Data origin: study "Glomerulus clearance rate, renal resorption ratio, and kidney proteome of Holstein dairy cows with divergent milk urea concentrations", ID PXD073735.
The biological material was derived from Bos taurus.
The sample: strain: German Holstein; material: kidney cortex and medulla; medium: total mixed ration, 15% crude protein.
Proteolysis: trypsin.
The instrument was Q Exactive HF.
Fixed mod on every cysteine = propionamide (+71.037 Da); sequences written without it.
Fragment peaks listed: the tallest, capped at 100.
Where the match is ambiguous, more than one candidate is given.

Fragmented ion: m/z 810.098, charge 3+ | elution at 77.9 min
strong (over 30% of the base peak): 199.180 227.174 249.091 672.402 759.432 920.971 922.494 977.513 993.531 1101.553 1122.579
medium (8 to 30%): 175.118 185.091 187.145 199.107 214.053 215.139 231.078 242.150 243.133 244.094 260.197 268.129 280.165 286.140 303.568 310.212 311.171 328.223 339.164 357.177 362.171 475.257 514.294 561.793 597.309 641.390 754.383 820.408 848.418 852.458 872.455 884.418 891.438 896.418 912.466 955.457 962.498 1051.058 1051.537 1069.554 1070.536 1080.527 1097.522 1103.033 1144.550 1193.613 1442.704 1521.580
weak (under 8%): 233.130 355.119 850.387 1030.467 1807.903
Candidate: no confident match
Measured neutral mass: 2427.272 Da